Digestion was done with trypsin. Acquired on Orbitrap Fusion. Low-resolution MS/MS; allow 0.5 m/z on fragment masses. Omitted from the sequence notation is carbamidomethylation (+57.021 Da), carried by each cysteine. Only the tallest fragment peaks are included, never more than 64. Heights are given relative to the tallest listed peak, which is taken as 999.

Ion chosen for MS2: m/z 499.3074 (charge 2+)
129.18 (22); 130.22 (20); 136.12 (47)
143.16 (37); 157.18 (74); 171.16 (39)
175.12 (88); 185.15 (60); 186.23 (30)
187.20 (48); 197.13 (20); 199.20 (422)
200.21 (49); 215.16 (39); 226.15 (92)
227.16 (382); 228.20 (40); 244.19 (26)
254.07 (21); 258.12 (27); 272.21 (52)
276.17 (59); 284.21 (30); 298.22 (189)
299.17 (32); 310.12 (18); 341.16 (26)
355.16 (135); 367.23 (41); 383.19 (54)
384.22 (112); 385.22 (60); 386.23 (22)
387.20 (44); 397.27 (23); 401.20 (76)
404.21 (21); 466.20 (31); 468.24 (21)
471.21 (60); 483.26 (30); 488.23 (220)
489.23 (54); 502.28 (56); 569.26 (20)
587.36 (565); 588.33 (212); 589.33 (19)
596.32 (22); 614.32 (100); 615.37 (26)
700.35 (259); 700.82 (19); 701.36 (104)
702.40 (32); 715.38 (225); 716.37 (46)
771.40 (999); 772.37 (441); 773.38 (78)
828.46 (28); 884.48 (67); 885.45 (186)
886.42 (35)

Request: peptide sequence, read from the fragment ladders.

The precursor ion (m/z 499.3074, charge 2+) has a neutral mass of 996.600 Da.

y series, read from the C-terminus, starting from water plus a proton (19.018):
y1 175.12: +156.10 = R
y3 401.20: +226.08 = a gap that could be E + P, or L/I + L/I
y4 488.23: +87.03 = S
y5 587.36: +99.13 = V
y6 700.35: +112.99 = L/I
y7 771.40: +71.05 = A
y8 884.48: +113.08 = L/I
Last y ion to MH+: 113.13 = L/I

b ions read from the N-terminal end; the starting point is a proton (1.007):
b2 227.16: +226.15 = a gap that could be E + P, or L/I + L/I
b3 298.22: +71.06 = A

From these steps alone: LLALVS(226.08 Da)R. Read L as L or I.

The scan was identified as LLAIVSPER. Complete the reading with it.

226.08: PE, 226.095 by calculation
The whole peptide comes to 996.597 Da, against 996.600 measured.

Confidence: 99%
Identified fragments: y_1-H2O at 157.18 | y_1 at 175.12 | a_2 at 199.20 | b_2 at 227.16 | b_3 at 298.22 | y_3-NH3 at 384.22 | y_3 at 401.20 | y_4-NH3 at 471.21 | y_4 at 488.23 | y_4 isotope at 489.23 | y_5-H2O at 569.26 | y_5 at 587.36 | y_5 isotope at 588.33 | y_6 at 700.35 | y_7 at 771.40 | y_7 isotope at 772.37 | y_8 at 884.48